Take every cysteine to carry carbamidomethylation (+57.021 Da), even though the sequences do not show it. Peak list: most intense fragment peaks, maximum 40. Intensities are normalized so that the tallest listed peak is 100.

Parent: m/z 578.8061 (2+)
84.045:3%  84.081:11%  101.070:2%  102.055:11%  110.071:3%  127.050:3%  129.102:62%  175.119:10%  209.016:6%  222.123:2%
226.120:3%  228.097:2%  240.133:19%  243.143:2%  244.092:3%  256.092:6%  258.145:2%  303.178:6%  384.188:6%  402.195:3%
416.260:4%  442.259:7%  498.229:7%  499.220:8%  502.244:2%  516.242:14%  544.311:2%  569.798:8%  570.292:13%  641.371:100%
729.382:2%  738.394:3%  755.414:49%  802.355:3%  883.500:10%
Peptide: GSEKNPQLQR, probability 0.99
Molecular formula: C47H81N17O17 | Calculated mass: 1155.5996 Da | Precursor error: -1.7 ppm | Bonds covered: 7 of 9 | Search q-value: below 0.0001 | Precursor neutral mass: 1155.598 Da | Residues whose order the peaks leave open: G1-E3
Annotated peaks:
84.045	imm E-H2O
84.081	imm K-NH3
101.070	imm Q
102.055	imm E
127.050	b2-H2O+
175.119	y1+
226.120	internal-PQ
240.133	internal-EK-H2O
243.143	internal-KN
256.092	b3-H2O+
258.145	internal-EK
303.178	y2+
384.188	b4-H2O+
402.195	b4+
416.260	y3+
442.259	y7++
498.229	b5-H2O+
499.220	b5-NH3+
516.242	b5+
544.311	y4+
569.798	p-H2O++
570.292	p-NH3++
641.371	y5+
738.394	y6-NH3+
755.414	y6+
883.500	y7+

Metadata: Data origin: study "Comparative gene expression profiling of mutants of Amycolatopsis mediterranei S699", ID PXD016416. Organism(s): Amycolatopsis mediterranei S699. Sample details: material: cells. Proteins were digested with trypsin. The instrument in this experiment was Q Exactive.